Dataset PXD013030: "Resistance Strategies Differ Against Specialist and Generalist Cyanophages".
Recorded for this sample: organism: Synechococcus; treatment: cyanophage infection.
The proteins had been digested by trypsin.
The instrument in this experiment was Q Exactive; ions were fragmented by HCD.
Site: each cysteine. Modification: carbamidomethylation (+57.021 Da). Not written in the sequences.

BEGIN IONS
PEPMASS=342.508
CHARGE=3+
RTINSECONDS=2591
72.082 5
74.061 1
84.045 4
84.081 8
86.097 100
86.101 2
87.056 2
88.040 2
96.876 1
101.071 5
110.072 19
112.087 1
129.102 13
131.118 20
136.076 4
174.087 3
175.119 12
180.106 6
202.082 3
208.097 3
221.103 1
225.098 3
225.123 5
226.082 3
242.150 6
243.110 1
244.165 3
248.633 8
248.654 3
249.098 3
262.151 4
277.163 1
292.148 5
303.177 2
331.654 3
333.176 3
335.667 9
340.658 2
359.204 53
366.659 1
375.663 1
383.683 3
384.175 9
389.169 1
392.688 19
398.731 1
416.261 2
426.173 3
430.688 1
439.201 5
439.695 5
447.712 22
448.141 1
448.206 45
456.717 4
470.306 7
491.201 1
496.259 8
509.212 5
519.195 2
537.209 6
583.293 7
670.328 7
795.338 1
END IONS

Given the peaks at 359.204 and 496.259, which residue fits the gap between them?
Peak-to-peak difference 137.055; matches histidine (H), residue mass 137.059.

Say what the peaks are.
y1 = 175.119 | y2 = 262.151 | y3 = 359.204 | y3^2 = 180.106 | y4 = 496.259 | y4^2 = 248.633 | y5 = 583.293 | y5^2 = 292.148 | y6 = 670.328 | y6^2 = 335.667 | y7^2 = 392.688 | y8^2 = 456.717 | b2 = 242.150 | y7-18^2 = 383.683 | y7-17^2 = 384.175 | y8-18^2 = 447.712 | y8-17^2 = 448.206 | b2-17 = 225.123 | int. NS-28 = 174.087 | int. NS = 202.082 | int. SH = 225.098 | int. QN = 243.110 | int. NSSH = 426.173 | Q-17 immonium = 84.045 | L/I immonium = 86.097 | N immonium = 87.056 | Q immonium = 101.071 | H immonium = 110.072 | R-17 immonium = 112.087

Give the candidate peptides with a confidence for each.
- LQNSSHPSR (confidence 99%)

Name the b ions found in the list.
b2.

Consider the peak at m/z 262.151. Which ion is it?
Ion y2 is the peak at m/z 262.151: the last 2 residues (SR), charge 1+.

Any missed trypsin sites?
It has none.

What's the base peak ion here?
m/z 86.097 is labelled L/I immonium, which refers to the immonium ion of leucine or isoleucine.